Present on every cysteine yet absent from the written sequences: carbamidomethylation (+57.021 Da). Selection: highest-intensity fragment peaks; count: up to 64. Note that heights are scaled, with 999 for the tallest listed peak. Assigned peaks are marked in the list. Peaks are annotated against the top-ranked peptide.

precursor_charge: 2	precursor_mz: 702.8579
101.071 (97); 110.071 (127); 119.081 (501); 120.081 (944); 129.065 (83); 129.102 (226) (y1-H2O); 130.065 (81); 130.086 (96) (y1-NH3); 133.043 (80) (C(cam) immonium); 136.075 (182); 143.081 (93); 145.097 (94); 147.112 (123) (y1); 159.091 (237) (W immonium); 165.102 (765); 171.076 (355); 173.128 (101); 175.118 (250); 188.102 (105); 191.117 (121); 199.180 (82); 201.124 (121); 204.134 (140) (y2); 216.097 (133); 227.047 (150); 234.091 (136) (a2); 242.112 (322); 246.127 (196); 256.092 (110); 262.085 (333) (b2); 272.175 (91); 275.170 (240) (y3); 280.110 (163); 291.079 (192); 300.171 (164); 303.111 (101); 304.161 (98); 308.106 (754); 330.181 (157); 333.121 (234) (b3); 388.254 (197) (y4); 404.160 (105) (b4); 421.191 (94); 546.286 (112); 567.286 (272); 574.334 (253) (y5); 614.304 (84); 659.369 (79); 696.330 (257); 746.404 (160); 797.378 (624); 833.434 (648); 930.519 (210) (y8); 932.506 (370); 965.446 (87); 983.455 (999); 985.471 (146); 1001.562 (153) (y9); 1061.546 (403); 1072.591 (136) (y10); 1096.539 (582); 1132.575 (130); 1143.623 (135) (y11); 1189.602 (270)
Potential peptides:
  TCAAAGWIWIAGK	99%
Modifications: only the fixed ones; Elemental formula: C65H97N17O16S; Monoisotopic mass: 1403.7020 Da; Matched intensity: 20%; Bonds covered: 9 of 12; Protein match: Glutathione S-transferase 3, mitochondrial (MEDL_67844, A0A8S3VIE3); Residues: 112-124
Another precursor seems to contribute: FCIWTESAFSR [z=2] - y1 175.12, b2 308.11, b3 421.19, y5 567.29, y6 696.33, y7 797.38, y8 983.46, y9 1096.54

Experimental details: Species of origin: Mytilus edulis. Conditions of this sample: material: digestive gland mitochondria; extract: phosphoprotein enrichment; treatment: hypoxia-reoxygenation (10 min anoxia, 15 min reoxygenation). The protease here was trypsin. For these measurements the instrument was Q Exactive.